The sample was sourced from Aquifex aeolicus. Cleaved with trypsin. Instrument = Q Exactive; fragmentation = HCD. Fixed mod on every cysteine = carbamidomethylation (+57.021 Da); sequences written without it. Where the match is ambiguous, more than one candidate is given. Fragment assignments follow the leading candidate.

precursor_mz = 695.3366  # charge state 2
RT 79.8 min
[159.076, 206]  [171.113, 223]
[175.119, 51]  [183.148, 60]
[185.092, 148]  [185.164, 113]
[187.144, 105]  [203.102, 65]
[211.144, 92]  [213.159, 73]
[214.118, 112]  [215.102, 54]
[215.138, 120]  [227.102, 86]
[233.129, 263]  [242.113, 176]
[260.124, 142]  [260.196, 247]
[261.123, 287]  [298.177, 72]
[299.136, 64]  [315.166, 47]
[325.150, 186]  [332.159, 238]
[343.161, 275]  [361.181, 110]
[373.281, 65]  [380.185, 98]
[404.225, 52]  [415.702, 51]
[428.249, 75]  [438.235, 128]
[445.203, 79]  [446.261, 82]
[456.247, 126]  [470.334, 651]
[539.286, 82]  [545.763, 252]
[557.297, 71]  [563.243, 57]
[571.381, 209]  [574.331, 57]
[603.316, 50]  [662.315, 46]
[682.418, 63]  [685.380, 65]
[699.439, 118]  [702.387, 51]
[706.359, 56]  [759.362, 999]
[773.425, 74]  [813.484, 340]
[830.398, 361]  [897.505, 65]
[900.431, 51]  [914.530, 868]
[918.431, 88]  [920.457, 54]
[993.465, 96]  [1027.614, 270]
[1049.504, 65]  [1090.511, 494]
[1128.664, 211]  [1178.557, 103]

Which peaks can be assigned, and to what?
175.119: y1 +R
361.181: y3 +EG
563.243: y5 +SD
662.315: y6 +V
759.362: y7 +P
380.185: y7(2+)
830.398: y8 +A
415.702: y8(2+)
993.465: y9 +Y
1090.511: y10 +P
545.763: y10(2+)
171.113: b2 +GL
332.159: int PYA

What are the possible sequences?
  GLEPYAPVSDEGR (99%)

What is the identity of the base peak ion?
The peak at m/z 759.362 belongs to y7, i.e. the last 7 residues (PVSDEGR), charge 1+.

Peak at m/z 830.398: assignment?
m/z 830.398 is due to y8, that is, the last 8 residues (APVSDEGR), charge 1+.

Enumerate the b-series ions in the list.
b2.